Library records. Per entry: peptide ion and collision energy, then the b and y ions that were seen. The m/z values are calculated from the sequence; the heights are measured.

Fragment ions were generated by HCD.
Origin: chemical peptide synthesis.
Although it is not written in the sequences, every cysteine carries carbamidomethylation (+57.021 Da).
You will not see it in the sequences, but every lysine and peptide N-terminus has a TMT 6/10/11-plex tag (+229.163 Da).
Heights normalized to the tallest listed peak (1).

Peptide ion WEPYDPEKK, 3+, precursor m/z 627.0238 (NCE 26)
367.2704 0.030 (y2^2+), 416.2495 0.020 (b1), 480.3181 1.000 (y4^2+), 545.2921 0.070 (b2)
667.8896 0.090 (y7^2+), 732.4109 0.020 (y8^2+), 920.4351 0.370 (b5)

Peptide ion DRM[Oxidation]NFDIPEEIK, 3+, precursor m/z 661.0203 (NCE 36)
251.1528 0.061 (b2^2+), 345.1971 0.082 (b1), 376.2757 0.551 (y1), 381.6919 0.020 (b4^2+)
422.7525 0.306 (y5^2+), 489.3598 0.367 (y2), 501.2982 0.020 (b2), 512.7396 0.816 (b6^2+)
569.2816 0.082 (b7^2+), 618.4024 0.449 (y3), 746.8506 0.041 (b10^2+), 747.4450 0.347 (y4)
844.4977 1.000 (y5), 957.5818 0.286 (y6), 1024.4719 0.163 (b6), 1072.6088 0.020 (y7)
1137.5560 0.041 (b7)

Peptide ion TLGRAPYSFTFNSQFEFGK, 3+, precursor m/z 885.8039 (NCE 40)
329.2159 0.180 (b4^2+), 331.2179 0.250 (b1), 376.2757 0.780 (y1), 433.2972 1.000 (y2)
444.3019 0.130 (b2), 494.7925 0.050 (b7^2+), 501.3234 0.080 (b3), 538.3085 0.160 (b8^2+)
580.3656 0.950 (y3), 611.8427 0.160 (b9^2+), 657.4245 0.170 (b4), 662.3666 0.270 (b10^2+)
709.4082 0.540 (y4), 728.4617 0.050 (b5), 735.9008 0.130 (b11^2+), 792.9222 0.270 (b12^2+)
836.4382 0.210 (b13^2+), 856.4766 0.540 (y5), 900.4675 0.130 (b14^2+), 984.5352 0.120 (y6)
1071.5673 0.130 (y7), 1075.6097 0.090 (b8), 1185.6101 0.100 (y8), 1222.6782 0.080 (b9)
1323.7258 0.080 (b10), 1470.7943 0.060 (b11)

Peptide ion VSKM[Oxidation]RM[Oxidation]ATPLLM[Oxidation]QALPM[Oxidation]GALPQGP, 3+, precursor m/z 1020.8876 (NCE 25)
116.0706 0.010 (y1), 173.0921 0.030 (y2), 301.1506 0.020 (y3), 398.2034 1.000 (y4)
511.2875 0.080 (y5), 647.8724 0.010 (b7^2+), 698.3962 0.030 (b8^2+), 803.4647 0.010 (b10^2+)
860.0067 0.020 (b11^2+), 883.4342 0.170 (y9), 933.5244 0.020 (b12^2+), 997.5537 0.020 (b13^2+)
1033.0723 0.080 (b14^2+), 1089.6143 0.390 (b15^2+), 1240.1691 0.010 (b18^2+), 1275.6876 0.110 (b19^2+)
1332.2297 0.670 (b20^2+)

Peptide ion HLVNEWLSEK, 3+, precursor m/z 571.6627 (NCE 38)
240.6602 0.030 (b2^2+), 290.1944 0.050 (b3^2+), 296.6788 0.010 (y3^2+), 347.2159 0.280 (b4^2+)
367.2291 0.370 (b1), 376.2757 0.440 (y1), 411.7372 0.320 (b5^2+), 480.3132 0.360 (b2)
504.7769 0.060 (b6^2+), 505.3183 0.220 (y2), 561.3189 0.050 (b7^2+), 579.3816 0.310 (b3)
592.3503 1.000 (y3), 693.4245 0.180 (b4), 705.4344 0.330 (y4), 822.4671 0.400 (b5)
891.5137 0.040 (y5), 1008.5464 0.040 (b6)

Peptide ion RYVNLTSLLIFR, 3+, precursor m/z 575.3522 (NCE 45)
175.1190 1.000 (y1), 193.6393 0.230 (b1^2+), 274.6814 0.030 (y4^2+), 275.1710 0.050 (b2^2+)
322.1874 0.180 (y2), 324.7052 0.040 (b3^2+), 381.7266 0.440 (b4^2+), 386.2713 0.120 (b1)
435.2714 0.220 (y3), 438.2687 0.060 (b5^2+), 488.7925 0.150 (b6^2+), 532.3085 0.860 (b7^2+)
548.3555 0.340 (y4), 588.8505 0.110 (b8^2+), 648.4031 0.070 (b3), 661.4396 0.170 (y5)
748.4716 0.290 (y6), 762.4460 0.250 (b4), 849.5193 0.230 (y7), 875.5300 0.050 (b5)
962.6033 0.080 (y8), 1063.6097 0.100 (b7), 1076.6462 0.060 (y9), 1176.6938 0.070 (b8)

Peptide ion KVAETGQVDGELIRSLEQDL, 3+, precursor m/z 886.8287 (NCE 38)
132.1019 0.080 (y1), 247.1288 0.090 (y2), 294.2177 0.150 (b1^2+), 343.7519 0.170 (b2^2+)
375.1874 0.020 (y3), 379.2704 0.200 (b3^2+), 443.7917 0.570 (b4^2+), 494.3156 0.260 (b5^2+)
522.8263 0.370 (b6^2+), 586.8556 1.000 (b7^2+), 636.3898 0.230 (b8^2+), 686.4965 0.080 (b2)
693.9033 0.480 (b9^2+), 722.4140 0.120 (b10^2+), 757.5336 0.070 (b3), 786.9353 0.310 (b11^2+)
843.4774 0.380 (b12^2+), 860.4472 0.100 (y7), 886.5762 0.140 (b4), 900.0194 0.040 (b13^2+)
973.5313 0.090 (y8), 978.0699 0.020 (b14^2+), 987.6239 0.060 (b5), 1021.5859 0.030 (b15^2+)
1044.6454 0.090 (b6), 1086.6154 0.120 (y9), 1172.7040 0.070 (b7), 1206.6786 0.030 (b18^2+)
1215.6580 0.040 (y10), 1264.1920 0.020 (b19^2+), 1272.6794 0.340 (y11), 1386.7993 0.020 (b9)
1387.7063 0.220 (y12), 1486.7748 0.070 (y13), 1671.8549 0.020 (y15)

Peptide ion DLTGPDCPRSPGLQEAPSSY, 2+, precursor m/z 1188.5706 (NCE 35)
182.0812 0.110 (y1), 269.1132 0.140 (y2), 345.1971 1.000 (b1), 356.1452 0.080 (y3)
453.1980 0.480 (y4), 458.2812 0.490 (b2), 524.2351 0.130 (y5), 559.3289 0.490 (b3)
616.3503 0.280 (b4), 798.4061 0.070 (b13^2+), 828.4301 0.910 (b6), 862.4354 0.230 (b14^2+)
926.9567 0.920 (b15^2+), 962.4752 0.610 (b16^2+), 988.4607 0.220 (b7), 1011.0016 0.070 (b17^2+)
1048.4945 0.070 (y10), 1054.5176 0.190 (b18^2+), 1098.0337 0.110 (b19^2+), 1328.6466 0.070 (b10)
1388.6804 0.130 (y13), 1548.7111 0.350 (y14), 1817.8123 0.120 (y17), 1852.9061 0.090 (b15)

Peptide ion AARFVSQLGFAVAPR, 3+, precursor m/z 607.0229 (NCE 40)
175.1190 0.516 (y1), 264.6764 0.387 (b3^2+), 272.1717 0.419 (y2), 301.2073 0.194 (b1)
330.6950 0.011 (y6^2+), 338.2106 0.065 (b4^2+), 343.2088 0.301 (y3), 372.2444 0.118 (b2)
387.7448 0.054 (b5^2+), 431.2608 0.108 (b6^2+), 442.2773 0.301 (y4), 495.2901 0.441 (b7^2+)
513.3143 0.430 (y5), 528.3455 0.021 (b3), 551.8322 0.172 (b8^2+), 580.3429 1.000 (b9^2+)
653.8771 0.968 (b10^2+), 660.3828 0.247 (y6), 689.3956 0.903 (b11^2+), 717.4042 0.882 (y7)
724.4120 0.021 (y13^2+), 738.9299 0.161 (b12^2+), 759.9306 0.032 (y14^2+), 774.4484 0.075 (b13^2+)
822.9748 0.065 (b14^2+), 830.4883 0.290 (y8), 861.5144 0.054 (b6), 958.5469 0.108 (y9)
989.5730 0.065 (b7), 1045.5789 0.204 (y10), 1144.6473 0.065 (y11), 1159.6785 0.075 (b9)
1291.7157 0.075 (y12), 1306.7469 0.021 (b10), 1377.7841 0.021 (b11)

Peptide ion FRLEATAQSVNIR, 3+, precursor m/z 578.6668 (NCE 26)
175.1190 0.625 (y1), 267.1735 0.125 (b2^2+), 388.2368 0.750 (b4^2+), 423.7554 0.250 (b5^2+)
474.2792 0.250 (b6^2+), 509.7978 0.375 (b7^2+), 573.8271 0.625 (b8^2+), 588.3464 0.750 (y5)
617.3431 0.375 (b9^2+), 666.8773 0.500 (b10^2+), 716.4050 0.375 (y6), 723.8987 1.000 (b11^2+)
780.4408 0.375 (b12^2+), 787.4421 0.250 (y7), 888.4897 0.125 (y8), 959.5269 0.250 (y9)

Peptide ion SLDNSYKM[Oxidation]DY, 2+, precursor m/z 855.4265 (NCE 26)
545.3132 0.500 (b3), 633.8583 0.250 (b7^2+), 764.8895 1.000 (b9^2+), 1165.5397 0.250 (y7)

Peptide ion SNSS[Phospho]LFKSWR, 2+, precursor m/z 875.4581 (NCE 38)
175.1190 1.000 (y1), 317.2022 0.640 (b1), 361.1983 0.390 (y2), 431.2452 0.800 (b2)
448.2303 0.520 (y3), 518.2772 0.330 (b3), 533.3240 0.110 (y6^2+), 952.5566 0.240 (y5)
1065.6406 0.420 (y6)

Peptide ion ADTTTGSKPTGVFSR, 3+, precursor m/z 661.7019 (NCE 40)
175.1190 0.750 (y1), 262.1510 0.140 (y2), 301.2073 0.310 (b1), 409.2194 0.150 (y3)
416.2343 1.000 (b2), 508.2878 0.070 (y4), 517.2819 0.230 (b3), 560.8375 0.090 (y8^2+)
565.3093 0.200 (y5), 604.3535 0.040 (y9^2+), 610.8480 0.580 (b8^2+), 618.3297 0.240 (b4)
632.8642 0.160 (y10^2+), 666.3569 0.120 (y6), 683.3880 0.130 (y11^2+), 709.8982 0.110 (b10^2+)
719.3773 0.200 (b5), 733.9119 0.100 (y12^2+), 738.4089 0.460 (b11^2+), 763.4097 0.870 (y7)
776.3987 0.180 (b6), 784.4357 0.290 (y13^2+), 787.9431 0.170 (b12^2+), 841.9492 0.130 (y14^2+)
861.4774 0.050 (b13^2+), 863.4308 0.200 (b7), 1264.7211 0.130 (y10), 1466.8164 0.030 (y12)

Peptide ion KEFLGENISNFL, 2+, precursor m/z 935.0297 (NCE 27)
279.1703 0.090 (y2), 393.2133 0.030 (y3), 480.2453 0.030 (y4), 581.8472 0.080 (b6^2+)
587.4281 0.030 (b1), 593.3293 0.010 (y5), 638.8687 0.290 (b7^2+), 695.4108 0.540 (b8^2+)
707.3723 0.020 (y6), 716.4707 0.040 (b2), 738.9268 0.350 (b9^2+), 795.9482 0.900 (b10^2+)
863.5391 0.040 (b3), 869.4824 1.000 (b11^2+), 893.4363 0.010 (y8), 976.6232 0.060 (b4)
1033.6447 0.020 (b5), 1162.6873 0.040 (b6), 1276.7301 0.050 (b7), 1389.8142 0.060 (b8)
1476.8462 0.040 (b9), 1590.8892 0.010 (b10)